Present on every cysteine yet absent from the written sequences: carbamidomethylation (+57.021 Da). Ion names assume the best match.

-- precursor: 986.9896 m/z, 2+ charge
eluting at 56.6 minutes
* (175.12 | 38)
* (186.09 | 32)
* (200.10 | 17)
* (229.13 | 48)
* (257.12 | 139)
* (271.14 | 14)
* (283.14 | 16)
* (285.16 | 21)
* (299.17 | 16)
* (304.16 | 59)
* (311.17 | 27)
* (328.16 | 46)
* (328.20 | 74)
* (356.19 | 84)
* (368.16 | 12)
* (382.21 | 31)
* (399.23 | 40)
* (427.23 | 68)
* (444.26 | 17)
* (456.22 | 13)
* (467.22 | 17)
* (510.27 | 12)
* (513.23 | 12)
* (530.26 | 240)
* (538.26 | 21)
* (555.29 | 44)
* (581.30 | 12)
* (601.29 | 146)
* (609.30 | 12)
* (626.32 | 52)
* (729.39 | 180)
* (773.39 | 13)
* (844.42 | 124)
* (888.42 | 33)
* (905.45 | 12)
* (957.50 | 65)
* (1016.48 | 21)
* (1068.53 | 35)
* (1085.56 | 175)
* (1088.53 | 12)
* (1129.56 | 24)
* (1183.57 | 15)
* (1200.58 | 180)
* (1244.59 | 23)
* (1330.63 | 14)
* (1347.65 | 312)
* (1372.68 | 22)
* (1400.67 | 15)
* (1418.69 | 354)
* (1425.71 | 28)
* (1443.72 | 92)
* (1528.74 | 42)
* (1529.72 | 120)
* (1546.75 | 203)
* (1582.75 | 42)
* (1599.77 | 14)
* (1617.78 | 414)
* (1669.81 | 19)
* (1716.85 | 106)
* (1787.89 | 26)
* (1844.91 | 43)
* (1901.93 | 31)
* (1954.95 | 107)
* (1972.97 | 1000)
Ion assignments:
* 175.12 = y1
* 304.16 = y2
* 530.26 = y4
* 601.29 = y5
* 729.39 = y6
* 844.42 = y7
* 957.50 = y8
* 1085.56 = y9
* 1200.58 = y10
* 1347.65 = y11
* 1418.69 = y12
* 1546.75 = y13
* 1617.78 = y14
* 1716.85 = y15
* 1787.89 = y16
* 1844.91 = y17
* 1901.93 = y18
* 186.09 = b3
* 257.12 = b4
* 356.19 = b5
* 427.23 = b6
* 555.29 = b7
* 626.32 = b8
* 773.39 = b9
* 888.42 = b10
* 1016.48 = b11
* 1129.56 = b12
* 1244.59 = b13
* 1372.68 = b14
* 1443.72 = b15
* 1669.81 = b17
* 513.23 = y4-NH3
* 1068.53 = y9-NH3
* 1183.57 = y10-NH3
* 1330.63 = y11-NH3
* 1400.67 = y12-H2O
* 1528.74 = y13-H2O
* 1529.72 = y13-NH3
* 1599.77 = y14-H2O
* 538.26 = b7-NH3
* 609.30 = b8-NH3
* 1425.71 = b15-H2O
* 229.13 = a4
* 328.20 = a5
* 399.23 = a6
* 1972.97 = precursor
* 200.10 = internal AQ
* 271.14 = internal AQA
* 285.16 = internal GGAV
* 299.17 = internal VAQ
Matches:
1. AGGAVAQAFDQIDKAPEER | 99%
Molecular formula: C84H133N25O30; Calculated mass: 1971.9650 Da; Matched intensity: 93%; Residues whose order the peaks leave open: P16-E17

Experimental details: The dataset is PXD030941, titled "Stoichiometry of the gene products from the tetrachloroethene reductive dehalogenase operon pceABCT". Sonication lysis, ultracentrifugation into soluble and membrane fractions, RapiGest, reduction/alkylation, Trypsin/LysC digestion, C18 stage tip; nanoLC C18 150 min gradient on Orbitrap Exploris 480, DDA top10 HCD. The digesting enzyme was trypsin. Instrument of acquisition: Orbitrap Exploris 480.